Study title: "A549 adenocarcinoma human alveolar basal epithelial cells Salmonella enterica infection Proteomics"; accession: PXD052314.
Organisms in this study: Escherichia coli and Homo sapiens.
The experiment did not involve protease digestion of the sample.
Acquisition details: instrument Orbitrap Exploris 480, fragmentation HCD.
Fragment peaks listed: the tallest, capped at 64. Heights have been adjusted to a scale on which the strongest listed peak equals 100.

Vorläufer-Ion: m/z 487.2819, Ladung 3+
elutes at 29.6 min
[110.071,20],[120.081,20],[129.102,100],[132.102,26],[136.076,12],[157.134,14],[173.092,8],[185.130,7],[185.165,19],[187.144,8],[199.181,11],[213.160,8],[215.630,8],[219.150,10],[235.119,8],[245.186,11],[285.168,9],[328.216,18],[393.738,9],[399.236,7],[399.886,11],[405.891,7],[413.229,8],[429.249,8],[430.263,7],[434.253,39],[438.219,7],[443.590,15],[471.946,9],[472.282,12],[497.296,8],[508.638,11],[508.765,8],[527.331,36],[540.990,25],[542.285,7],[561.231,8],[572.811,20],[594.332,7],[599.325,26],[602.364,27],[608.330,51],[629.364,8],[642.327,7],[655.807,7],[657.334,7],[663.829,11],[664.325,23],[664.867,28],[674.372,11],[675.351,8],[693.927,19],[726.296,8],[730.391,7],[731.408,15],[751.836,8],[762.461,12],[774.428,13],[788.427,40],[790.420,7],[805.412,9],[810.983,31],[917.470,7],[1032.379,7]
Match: RELKKMDDKALL (high)
Precursor mass error: +0.7 ppm
Bonds covered: 8 of 11
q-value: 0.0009
Protein's organism: Homo sapiens
Order not shown by the fragments: R1-L3
Assigned peaks:
m/z 608.330: b10++
m/z 527.331: b4+
m/z 664.867: b11++
m/z 599.325: b10-H2O++
m/z 132.102: y1+
m/z 572.811: b9++
m/z 328.216: b5++
m/z 245.186: y2+
m/z 674.372: y6+
m/z 393.738: b6++
m/z 805.412: y7+
m/z 508.765: b8++
m/z 399.236: b3+
Further peaks fit a co-eluting peptide: GARQQEGESRLNL (3+), giving b3+ 285.168, b4+ 413.229, y5+ 602.364, y6+ 731.408, y7+ 788.427, y8+ 917.470